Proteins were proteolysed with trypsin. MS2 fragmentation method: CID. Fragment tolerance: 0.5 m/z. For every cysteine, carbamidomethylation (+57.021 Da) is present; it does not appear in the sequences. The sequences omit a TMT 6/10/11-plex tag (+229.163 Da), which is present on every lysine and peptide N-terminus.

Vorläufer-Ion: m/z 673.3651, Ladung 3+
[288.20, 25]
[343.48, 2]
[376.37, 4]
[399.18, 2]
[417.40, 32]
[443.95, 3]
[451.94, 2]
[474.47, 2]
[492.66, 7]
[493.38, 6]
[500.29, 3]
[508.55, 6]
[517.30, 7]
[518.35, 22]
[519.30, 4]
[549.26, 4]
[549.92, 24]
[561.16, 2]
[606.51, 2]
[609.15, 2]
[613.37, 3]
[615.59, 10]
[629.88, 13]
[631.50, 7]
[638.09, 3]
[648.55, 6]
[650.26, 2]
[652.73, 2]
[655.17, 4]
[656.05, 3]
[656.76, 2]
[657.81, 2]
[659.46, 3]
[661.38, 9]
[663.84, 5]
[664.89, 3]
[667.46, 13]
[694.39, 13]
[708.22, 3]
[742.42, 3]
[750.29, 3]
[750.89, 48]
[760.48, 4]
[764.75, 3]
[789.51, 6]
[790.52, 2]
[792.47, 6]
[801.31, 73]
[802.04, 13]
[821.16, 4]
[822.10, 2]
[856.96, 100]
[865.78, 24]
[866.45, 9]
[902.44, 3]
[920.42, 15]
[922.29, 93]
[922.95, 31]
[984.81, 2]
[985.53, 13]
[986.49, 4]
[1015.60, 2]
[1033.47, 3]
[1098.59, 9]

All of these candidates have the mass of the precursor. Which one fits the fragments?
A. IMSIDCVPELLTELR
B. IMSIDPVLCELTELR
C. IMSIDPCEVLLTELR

B: IMSIDPVLCELTELR. Matched b and y ions per candidate: 9 for A, 15 for B and 9 for C.

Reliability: 99%
Fragment matches:
| m/z | ion |
|---|---|
| 288.20 | y2 |
| 417.40 | y3 |
| 493.38 | b7(2+) |
| 500.29 | y4-18 |
| 517.30 | y8(2+) |
| 518.35 | y4 |
| 519.30 | y4 isotope |
| 549.92 | b8(2+) |
| 613.37 | y5-18 |
| 615.59 | y10(2+) |
| 629.88 | b9(2+) |
| 631.50 | y5 |
| 667.46 | p-18(3+) |
| 694.39 | b10(2+) |
| 750.89 | b11(2+) |
| 760.48 | y6 |
| 789.51 | b5 |
| 790.52 | b5 isotope |
| 801.31 | b12(2+) |
| 856.96 | b13-18(2+) |
| 865.78 | b13(2+) |
| 920.42 | y7 |
| 922.29 | b14(2+) |
| 985.53 | b7 |
| 986.49 | b7 isotope |
| 1033.47 | y8 |
| 1098.59 | b8 |